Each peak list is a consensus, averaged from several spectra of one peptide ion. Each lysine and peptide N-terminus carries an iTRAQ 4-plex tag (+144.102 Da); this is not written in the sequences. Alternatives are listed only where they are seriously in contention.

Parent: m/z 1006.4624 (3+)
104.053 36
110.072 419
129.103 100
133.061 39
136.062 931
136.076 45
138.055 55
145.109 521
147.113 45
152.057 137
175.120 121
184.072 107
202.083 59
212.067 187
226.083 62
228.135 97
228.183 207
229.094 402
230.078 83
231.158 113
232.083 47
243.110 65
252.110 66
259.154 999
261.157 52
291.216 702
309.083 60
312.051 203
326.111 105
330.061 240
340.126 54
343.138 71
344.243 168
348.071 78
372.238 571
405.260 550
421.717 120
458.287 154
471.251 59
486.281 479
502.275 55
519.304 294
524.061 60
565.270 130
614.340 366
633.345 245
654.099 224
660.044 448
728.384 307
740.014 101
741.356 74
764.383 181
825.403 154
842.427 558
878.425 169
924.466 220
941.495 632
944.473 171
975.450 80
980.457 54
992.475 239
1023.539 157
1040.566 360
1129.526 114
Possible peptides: {"NINQNNVVMNNNNNM(ox)HNNMNNNK": 0.50, "NINQNNVVM(ox)NNNNNMHNNMNNNK": 0.45}
Localization is not certain.
Marked peaks (top candidate):
b1 259.154
y1 291.216
b7 941.495
b2 372.238
b6 842.427
y2 405.260
tag ion 145.109
b3 486.281
H immonium 110.072
int(NN) 229.094
b4 614.340
b8 1040.566
b5 728.384
y3 519.304
y4 633.345
y7 992.475
b7-NH3 924.466
y5 764.383
y6 878.425
a2 344.243
b8-NH3 1023.539
b6-NH3 825.403
a3 458.287
y8++ 565.270
y8 1129.526
a1 231.158
int(IN) 228.135
y7-NH3 975.450
int(NNN) 343.138
int(HN) 252.110
int(NQ) 243.110
y3-NH3 502.275
M immonium 104.053

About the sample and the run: Species: Plasmodium falciparum. Frag. method: HCD.